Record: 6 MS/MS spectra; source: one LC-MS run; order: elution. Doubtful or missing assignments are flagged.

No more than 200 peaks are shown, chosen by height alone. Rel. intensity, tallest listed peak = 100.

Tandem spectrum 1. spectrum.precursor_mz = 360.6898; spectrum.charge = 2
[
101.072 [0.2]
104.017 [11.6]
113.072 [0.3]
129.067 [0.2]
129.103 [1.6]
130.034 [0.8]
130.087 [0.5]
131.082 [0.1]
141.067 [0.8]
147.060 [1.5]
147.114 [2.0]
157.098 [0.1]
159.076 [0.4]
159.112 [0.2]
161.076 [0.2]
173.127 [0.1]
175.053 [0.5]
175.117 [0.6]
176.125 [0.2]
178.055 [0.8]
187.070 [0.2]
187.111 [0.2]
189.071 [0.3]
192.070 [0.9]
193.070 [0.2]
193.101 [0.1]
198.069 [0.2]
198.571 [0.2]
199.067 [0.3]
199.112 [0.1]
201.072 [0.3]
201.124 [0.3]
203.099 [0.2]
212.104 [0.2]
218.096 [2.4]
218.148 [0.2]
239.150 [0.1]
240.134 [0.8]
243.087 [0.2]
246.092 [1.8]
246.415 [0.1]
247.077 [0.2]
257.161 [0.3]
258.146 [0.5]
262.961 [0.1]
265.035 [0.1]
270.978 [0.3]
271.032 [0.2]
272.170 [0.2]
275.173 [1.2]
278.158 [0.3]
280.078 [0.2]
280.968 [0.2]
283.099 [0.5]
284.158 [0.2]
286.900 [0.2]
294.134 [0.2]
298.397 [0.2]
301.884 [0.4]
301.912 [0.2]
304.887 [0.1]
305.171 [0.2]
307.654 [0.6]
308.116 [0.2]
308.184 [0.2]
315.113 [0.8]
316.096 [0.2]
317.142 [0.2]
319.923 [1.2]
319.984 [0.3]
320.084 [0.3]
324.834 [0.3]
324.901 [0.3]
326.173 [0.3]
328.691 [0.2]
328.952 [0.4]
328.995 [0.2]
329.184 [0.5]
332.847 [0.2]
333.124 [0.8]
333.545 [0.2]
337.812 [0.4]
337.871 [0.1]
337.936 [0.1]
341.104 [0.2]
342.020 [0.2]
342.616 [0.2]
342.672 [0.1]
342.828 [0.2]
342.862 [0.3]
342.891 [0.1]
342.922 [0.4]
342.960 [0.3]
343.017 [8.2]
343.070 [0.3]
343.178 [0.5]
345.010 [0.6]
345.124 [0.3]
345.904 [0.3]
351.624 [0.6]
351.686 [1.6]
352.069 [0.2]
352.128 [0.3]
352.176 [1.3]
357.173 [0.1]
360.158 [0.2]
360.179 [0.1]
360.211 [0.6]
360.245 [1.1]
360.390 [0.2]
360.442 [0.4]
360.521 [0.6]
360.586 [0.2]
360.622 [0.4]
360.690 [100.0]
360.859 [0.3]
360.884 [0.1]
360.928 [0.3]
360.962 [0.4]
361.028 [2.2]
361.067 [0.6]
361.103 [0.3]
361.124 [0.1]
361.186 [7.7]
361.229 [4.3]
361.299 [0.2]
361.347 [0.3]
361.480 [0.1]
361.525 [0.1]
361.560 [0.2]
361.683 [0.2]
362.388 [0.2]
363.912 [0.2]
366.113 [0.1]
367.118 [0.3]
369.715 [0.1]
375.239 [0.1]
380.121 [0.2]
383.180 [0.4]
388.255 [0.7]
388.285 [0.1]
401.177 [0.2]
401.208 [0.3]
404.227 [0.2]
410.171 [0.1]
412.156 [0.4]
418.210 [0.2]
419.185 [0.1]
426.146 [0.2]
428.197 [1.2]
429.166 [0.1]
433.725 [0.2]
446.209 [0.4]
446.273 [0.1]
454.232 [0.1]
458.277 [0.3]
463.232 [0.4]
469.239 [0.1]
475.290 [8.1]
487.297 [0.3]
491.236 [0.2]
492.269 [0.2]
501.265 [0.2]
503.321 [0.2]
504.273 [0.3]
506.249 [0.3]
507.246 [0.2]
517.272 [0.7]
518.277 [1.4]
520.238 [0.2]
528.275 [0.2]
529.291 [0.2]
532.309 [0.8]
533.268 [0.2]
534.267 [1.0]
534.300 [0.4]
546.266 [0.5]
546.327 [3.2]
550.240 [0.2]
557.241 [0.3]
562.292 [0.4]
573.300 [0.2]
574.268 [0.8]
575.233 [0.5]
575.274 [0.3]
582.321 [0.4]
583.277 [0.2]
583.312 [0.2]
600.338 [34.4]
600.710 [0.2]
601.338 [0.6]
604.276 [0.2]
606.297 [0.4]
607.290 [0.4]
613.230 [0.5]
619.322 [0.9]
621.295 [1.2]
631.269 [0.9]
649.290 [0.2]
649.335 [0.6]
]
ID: TGC[+71.0371]IGAK (90%)
Interpreted peaks:
360.690,precursor^2
147.114,y(1)
351.686,precursor-18^2
129.103,y(1)-18
352.176,precursor-17^2
275.173,y(3)
428.197,b(4)-18
619.322,y(6)
333.124,b(3)
141.067,b(2)-18
315.113,b(3)-18
574.268,b(6)
388.255,y(4)
258.146,y(3)-17
130.087,y(1)-17
446.209,b(4)
562.292,y(5)
159.076,b(2)
257.161,y(3)-18
201.124,y(2)-17
575.274,b(6)+i
218.148,y(2)
131.082,a(2)

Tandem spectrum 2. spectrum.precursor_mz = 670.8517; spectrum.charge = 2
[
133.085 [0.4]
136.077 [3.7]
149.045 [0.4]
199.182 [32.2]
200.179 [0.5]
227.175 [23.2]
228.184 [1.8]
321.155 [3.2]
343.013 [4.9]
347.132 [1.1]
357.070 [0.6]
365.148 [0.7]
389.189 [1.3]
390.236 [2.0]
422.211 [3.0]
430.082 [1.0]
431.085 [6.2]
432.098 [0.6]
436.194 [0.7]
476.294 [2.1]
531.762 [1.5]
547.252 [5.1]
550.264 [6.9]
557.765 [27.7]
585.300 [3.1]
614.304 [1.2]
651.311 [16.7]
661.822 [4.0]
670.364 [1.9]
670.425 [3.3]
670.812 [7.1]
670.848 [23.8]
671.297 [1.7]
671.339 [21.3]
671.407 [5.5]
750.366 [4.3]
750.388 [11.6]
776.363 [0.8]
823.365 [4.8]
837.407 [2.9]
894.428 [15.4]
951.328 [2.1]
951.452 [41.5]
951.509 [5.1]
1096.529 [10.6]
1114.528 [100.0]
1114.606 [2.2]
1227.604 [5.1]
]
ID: IIYGGSVTGATC[+71.0371]K (90%)
Interpreted peaks:
1114.528,y(11)
951.452,y(10)
199.182,a(2)
557.765,y(11)^2
670.848,precursor^2
227.175,b(2)
651.311,y(6)
894.428,y(9)
750.388,y(7)
1096.529,y(11)-18
550.264,y(5)
1227.604,y(12)
136.077,Y immonium
321.155,y(2)
422.211,y(3)
837.407,y(8)
390.236,b(3)
614.304,y(12)^2

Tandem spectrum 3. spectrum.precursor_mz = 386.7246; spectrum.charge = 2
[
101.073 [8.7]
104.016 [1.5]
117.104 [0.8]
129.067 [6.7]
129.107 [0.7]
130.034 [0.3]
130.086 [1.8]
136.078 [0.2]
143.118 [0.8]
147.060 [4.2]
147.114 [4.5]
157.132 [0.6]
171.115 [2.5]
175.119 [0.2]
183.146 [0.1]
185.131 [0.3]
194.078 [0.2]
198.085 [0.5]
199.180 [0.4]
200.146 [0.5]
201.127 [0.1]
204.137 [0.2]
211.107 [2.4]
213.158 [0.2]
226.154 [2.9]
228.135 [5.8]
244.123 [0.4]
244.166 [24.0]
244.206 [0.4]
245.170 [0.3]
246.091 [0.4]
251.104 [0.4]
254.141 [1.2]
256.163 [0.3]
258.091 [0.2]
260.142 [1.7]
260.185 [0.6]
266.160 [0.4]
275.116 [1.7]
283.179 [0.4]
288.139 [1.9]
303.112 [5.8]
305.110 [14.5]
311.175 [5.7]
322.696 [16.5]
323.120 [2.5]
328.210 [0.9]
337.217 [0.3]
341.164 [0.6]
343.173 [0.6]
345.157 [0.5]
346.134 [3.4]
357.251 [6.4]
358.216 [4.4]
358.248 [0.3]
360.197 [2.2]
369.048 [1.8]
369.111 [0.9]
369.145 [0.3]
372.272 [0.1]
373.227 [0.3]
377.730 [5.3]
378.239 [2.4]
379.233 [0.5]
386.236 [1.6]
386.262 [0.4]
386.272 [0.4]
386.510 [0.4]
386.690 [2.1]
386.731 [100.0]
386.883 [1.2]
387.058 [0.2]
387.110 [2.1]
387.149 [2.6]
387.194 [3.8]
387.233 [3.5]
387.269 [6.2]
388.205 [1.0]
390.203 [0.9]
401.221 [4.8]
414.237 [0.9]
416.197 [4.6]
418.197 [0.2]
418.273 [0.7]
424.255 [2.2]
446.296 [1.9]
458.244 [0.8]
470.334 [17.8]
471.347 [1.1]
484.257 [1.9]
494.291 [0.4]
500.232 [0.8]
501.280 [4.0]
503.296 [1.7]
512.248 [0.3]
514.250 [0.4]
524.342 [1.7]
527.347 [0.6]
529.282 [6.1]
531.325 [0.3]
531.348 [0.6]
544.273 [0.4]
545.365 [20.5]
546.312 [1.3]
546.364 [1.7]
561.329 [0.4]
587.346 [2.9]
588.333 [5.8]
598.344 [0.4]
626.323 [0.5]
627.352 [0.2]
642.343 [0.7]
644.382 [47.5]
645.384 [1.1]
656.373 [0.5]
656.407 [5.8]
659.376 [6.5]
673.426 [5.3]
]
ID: GAC[+71.0371]LLPK (90%)
Interpreted peaks:
644.382,y(5)
244.166,y(2)
470.334,y(4)
322.696,y(5)^2
101.073,a(2)
129.067,b(2)
357.251,y(3)
529.282,b(5)
303.112,b(3)
401.221,internal-C[+71.0371]LL
416.197,b(4)
147.114,y(1)
358.216,y(6)^2
226.154,y(2)-18
288.139,internal-C[+71.0371]L
130.086,y(1)-17
260.142,internal-C[+71.0371]L-28
275.116,a(3)
645.384,y(5)+i
388.205,a(4)
246.091,internal-AC[+71.0371]
245.170,y(2)+i
627.352,y(5)-17

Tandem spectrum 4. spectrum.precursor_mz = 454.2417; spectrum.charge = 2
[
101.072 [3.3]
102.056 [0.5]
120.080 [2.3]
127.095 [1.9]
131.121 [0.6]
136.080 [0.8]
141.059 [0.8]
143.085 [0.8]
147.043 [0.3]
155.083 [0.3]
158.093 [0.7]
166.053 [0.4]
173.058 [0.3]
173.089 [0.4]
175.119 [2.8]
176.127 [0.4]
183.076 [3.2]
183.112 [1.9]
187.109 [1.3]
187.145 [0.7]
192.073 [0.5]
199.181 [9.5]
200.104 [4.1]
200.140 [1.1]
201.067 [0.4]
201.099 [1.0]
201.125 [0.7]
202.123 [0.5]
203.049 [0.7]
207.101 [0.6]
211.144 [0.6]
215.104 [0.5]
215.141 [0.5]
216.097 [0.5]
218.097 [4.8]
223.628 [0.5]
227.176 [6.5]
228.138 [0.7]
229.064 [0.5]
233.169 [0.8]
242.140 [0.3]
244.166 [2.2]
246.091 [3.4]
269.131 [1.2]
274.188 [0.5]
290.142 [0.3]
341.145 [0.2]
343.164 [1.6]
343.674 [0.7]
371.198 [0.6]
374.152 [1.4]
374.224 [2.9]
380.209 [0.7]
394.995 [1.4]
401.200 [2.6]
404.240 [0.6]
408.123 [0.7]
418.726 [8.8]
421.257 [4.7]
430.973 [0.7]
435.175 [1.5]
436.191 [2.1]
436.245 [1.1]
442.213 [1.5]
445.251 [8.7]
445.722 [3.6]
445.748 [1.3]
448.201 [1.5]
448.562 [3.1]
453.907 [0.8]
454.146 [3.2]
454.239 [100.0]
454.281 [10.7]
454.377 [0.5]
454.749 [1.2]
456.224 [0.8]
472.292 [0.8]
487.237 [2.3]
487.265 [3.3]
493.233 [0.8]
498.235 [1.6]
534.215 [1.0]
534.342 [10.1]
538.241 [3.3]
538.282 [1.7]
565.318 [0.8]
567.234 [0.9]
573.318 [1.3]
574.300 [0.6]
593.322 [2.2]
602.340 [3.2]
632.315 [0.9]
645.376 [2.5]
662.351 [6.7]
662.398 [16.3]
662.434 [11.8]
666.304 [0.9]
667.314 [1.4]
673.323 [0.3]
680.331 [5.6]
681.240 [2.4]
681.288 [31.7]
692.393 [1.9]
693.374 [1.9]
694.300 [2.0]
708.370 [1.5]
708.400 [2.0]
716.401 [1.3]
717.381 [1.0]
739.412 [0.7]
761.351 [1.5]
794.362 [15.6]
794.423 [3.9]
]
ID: AC[+71.0371]QIFVR (90%)
Interpreted peaks:
662.398,y(5)
534.342,y(4)
418.726,y(6)^2
218.097,a(2)
421.257,y(3)
246.091,b(2)
101.072,Q immonium
175.119,y(1)
645.376,y(5)-17
120.080,F immonium
487.237,b(4)
374.152,b(3)
158.093,y(1)-17
274.188,y(2)

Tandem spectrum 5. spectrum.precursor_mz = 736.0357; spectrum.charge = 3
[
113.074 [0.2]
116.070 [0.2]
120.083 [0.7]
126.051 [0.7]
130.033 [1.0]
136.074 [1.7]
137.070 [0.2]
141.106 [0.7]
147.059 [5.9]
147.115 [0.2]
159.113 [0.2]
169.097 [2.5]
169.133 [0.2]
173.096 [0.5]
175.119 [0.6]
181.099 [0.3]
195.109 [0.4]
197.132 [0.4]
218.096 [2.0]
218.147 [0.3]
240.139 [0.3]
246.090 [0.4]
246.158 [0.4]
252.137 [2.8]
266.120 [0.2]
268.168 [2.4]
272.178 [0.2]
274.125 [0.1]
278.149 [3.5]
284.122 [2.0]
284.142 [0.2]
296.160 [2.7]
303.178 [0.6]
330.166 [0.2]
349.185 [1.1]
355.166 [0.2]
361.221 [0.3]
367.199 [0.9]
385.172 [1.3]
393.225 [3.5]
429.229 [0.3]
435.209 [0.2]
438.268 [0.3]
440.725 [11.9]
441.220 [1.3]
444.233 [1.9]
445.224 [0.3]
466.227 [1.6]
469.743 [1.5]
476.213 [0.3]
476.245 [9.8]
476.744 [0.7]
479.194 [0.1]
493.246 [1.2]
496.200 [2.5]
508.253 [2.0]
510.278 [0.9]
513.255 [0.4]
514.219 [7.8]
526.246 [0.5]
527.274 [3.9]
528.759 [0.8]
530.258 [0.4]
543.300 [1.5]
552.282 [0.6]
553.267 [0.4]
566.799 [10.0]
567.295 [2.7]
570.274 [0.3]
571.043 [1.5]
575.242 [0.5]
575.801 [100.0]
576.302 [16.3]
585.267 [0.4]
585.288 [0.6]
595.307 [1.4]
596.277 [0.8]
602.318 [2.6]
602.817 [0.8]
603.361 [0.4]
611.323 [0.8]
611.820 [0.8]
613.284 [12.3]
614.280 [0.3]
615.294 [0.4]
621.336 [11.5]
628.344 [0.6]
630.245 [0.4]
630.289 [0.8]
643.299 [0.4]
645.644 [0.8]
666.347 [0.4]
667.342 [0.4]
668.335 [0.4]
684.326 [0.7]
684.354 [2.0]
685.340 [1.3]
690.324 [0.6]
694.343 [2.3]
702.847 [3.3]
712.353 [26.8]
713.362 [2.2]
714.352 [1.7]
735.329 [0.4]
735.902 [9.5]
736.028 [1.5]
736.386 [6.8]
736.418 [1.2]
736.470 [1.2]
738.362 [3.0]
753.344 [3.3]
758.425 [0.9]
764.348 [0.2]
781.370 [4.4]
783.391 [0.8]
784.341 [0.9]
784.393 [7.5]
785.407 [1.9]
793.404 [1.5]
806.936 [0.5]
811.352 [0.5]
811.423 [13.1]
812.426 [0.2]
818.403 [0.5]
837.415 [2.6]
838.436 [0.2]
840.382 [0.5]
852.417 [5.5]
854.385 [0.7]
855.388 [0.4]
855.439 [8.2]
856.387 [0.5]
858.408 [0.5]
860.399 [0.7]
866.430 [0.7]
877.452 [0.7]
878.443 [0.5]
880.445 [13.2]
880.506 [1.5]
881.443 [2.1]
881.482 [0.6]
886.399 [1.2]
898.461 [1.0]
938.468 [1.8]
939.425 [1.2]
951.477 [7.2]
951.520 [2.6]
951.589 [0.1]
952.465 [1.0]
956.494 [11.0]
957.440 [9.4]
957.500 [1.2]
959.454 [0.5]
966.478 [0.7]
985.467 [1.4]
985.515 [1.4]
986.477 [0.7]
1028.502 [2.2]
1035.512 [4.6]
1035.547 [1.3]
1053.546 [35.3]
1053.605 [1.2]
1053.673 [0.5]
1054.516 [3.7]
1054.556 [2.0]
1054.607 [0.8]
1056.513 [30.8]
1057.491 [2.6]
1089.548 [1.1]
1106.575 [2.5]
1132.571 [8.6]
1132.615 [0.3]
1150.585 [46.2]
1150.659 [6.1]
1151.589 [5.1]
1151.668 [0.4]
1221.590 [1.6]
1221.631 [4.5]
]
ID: VPADTEVVC[+71.0371]APPTAYIDFAR (90%)
Interpreted peaks:
575.801,y(10)^2
1150.585,y(10)
1053.546,y(9)
1056.513,b(10)
712.353,b(7)
576.302,y(10)^2+i
811.423,b(8)
613.284,b(6)
621.336,y(5)
956.494,y(8)
566.799,y(10)-18^2
1132.571,y(10)-18
855.439,y(7)
514.219,internal-PADTE
784.393,y(6)
1151.589,y(10)+i
1221.631,y(11)
527.274,y(9)^2
278.149,internal-PPT-18
393.225,y(3)
296.160,internal-PPT
602.318,y(11)-18^2
837.415,y(7)-18
169.097,internal-PA
268.168,b(3)
694.343,b(7)-18
713.362,b(7)+i
508.253,y(4)
218.096,internal-C[+71.0371]A-28
684.354,a(7)
938.468,y(8)-18
136.074,Y immonium
466.227,b(5)-18
469.743,y(8)-18^2
793.404,b(8)-18
985.467,b(9)
385.172,internal-PADT
957.500,y(8)+i
367.199,internal-APPT
611.820,y(11)^2+i
611.323,y(11)^2
602.817,y(11)-18^2+i
986.477,b(9)+i
120.083,F immonium
175.119,y(1)
585.288,a(6)
197.132,b(2)
246.158,y(2)
246.090,internal-C[+71.0371]A
812.426,b(8)+i
330.166,internal-TEV
169.133,a(2)
274.125,internal-VC[+71.0371]

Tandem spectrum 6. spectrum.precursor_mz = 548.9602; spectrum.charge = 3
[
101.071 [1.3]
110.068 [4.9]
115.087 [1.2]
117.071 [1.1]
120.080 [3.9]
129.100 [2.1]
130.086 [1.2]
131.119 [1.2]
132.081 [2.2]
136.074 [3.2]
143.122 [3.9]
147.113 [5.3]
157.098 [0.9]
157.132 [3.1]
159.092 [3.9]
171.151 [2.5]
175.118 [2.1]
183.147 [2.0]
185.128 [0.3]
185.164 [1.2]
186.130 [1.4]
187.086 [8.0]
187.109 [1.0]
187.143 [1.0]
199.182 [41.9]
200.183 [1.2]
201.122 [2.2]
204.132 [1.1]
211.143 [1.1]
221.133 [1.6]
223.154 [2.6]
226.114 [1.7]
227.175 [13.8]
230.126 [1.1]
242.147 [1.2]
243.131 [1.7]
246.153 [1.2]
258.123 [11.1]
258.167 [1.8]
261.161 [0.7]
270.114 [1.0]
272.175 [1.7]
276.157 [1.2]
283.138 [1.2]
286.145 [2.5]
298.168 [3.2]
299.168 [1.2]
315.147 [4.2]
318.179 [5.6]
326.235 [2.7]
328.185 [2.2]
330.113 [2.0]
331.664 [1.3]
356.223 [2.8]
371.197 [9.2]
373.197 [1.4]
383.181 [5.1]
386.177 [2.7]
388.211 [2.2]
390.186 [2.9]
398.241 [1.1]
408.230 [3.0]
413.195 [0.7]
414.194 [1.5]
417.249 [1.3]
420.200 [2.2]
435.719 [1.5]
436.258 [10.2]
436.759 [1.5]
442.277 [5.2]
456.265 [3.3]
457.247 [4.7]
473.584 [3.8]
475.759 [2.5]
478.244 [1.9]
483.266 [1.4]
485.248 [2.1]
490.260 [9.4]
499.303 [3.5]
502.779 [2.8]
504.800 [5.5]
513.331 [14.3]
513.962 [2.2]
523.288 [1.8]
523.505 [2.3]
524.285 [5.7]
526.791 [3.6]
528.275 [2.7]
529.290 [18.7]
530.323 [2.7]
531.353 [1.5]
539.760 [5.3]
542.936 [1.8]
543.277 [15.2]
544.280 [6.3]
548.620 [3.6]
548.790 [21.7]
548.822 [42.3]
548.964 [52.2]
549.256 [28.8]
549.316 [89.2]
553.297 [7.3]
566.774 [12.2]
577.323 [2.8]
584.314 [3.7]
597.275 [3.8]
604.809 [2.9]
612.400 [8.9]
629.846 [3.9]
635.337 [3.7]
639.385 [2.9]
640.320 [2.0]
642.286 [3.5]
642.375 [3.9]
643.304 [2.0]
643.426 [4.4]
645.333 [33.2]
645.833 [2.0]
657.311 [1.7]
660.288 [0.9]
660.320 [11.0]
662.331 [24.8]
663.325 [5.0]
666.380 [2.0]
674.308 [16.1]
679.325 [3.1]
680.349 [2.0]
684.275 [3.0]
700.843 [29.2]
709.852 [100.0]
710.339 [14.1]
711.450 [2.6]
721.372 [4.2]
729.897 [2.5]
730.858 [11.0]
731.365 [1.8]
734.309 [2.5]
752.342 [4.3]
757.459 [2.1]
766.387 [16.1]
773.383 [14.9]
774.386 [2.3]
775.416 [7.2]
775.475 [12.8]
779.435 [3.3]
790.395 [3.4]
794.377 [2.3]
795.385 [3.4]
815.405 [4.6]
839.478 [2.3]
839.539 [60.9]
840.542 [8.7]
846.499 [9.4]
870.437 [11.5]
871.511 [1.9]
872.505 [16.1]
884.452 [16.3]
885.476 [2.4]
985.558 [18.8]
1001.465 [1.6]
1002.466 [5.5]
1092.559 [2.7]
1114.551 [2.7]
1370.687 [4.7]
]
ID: no confident match

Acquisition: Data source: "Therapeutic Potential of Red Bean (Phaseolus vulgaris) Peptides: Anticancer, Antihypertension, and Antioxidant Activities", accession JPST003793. Organism: Homo sapiens. The study isolated anticancer peptides from a pepsin hydrolysate of germinated red bean protein and identified RB-8 (LIIPATSTKFL) as active against colorectal and cervical cancer cells. Shotgun proteomics compared CaCO2 and SiHa cells treated with RB-8 at its IC50 for 24 h against untreated cells, in triplicate. Conditions of this sample: strain: SiHa (cervical carcinoma); material: cells; treatment: untreated; time: 24 h; medium: DMEM with 10% fetal bovine serum; method: nanoLC-Q-TOF shotgun proteomics. Peptides were generated by digestion with trypsin.